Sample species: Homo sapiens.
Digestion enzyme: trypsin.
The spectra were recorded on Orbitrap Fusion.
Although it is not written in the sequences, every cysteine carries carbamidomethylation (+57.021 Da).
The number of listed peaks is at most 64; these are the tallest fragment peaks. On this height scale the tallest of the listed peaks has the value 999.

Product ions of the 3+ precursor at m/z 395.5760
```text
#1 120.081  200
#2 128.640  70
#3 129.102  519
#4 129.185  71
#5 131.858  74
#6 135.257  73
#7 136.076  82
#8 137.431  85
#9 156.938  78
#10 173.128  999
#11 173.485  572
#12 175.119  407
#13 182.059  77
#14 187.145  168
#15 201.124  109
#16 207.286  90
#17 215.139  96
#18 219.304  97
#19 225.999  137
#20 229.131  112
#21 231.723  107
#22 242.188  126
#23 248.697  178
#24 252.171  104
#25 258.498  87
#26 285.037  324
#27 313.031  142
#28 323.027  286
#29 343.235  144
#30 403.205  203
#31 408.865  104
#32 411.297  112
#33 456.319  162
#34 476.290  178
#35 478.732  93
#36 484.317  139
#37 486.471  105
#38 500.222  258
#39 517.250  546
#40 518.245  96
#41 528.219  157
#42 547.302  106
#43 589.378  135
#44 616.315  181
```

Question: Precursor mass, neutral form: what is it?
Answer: 1183.706 Da = 3 × (m/z − 1.00728).

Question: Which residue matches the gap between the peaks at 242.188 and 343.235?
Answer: The gap is 101.047, which matches threonine (T), residue mass 101.048.

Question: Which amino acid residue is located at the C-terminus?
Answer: Arginine, symbol R.

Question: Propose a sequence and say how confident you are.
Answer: LKTLLVNNNR
Chance of being right: 0.99

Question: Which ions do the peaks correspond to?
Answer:
175.119: y1
242.188: b2
343.235: b3
403.205: y3
456.319: b4
500.222: y4-NH3
517.250: y4
616.315: y5

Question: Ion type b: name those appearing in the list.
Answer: b2, b3 and b4.

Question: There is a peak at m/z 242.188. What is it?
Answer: It is b2 at m/z 242.188: the first 2 residues (LK), charge 1+.

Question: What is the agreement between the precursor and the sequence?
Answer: The error is +2.1 ppm, given a calculated m/z of 395.5752.

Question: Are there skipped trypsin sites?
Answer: Yes: after K2 (1 in all).